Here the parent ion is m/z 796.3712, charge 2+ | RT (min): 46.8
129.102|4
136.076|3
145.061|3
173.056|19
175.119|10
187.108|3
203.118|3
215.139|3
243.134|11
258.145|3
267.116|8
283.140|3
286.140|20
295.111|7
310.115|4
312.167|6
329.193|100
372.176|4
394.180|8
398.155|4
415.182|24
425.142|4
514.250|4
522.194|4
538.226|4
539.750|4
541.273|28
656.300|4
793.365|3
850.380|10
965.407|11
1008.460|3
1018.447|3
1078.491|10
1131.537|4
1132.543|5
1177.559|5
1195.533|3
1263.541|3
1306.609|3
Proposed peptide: (+43.01)-ELEVLDGHDPDPGR, probability 99%
Modified residues: carbamylation on the N-terminus | Formula: C66H102N20O26 | Calculated mass: 1590.7274 Da | Share of listed intensity explained: 80% | Order not fixed by the main ion series: P10-D11, P12-G13
Interpreted peaks: 175.119 is y1; 329.193 is y3; 541.273 is y5; 656.300 is y6; 793.365 is y7; 850.380 is y8; 965.407 is y9; 1078.491 is y10; 539.750 is y10²⁺; 1177.559 is y11; 1306.609 is y12; 173.056 is b1; 286.140 is b2; 415.182 is b3; 514.250 is b4; 1263.541 is b11; 312.167 is y3-NH3; 145.061 is a1; 258.145 is a2; 215.139 is internal LE-CO; 243.134 is internal LE; 310.115 is internal DGH; 425.142 is internal DGHD

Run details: Sampled organism(s): Homo sapiens. Experimental condition: clinical group: histologically normal; time: adult; material: monocytes; extract: basic reversed-phase peptide fractionation; method: basic reversed-phase fractionation, LTQ Orbitrap Elite; fraction: 11. Tandem mass spectra were obtained by HCD.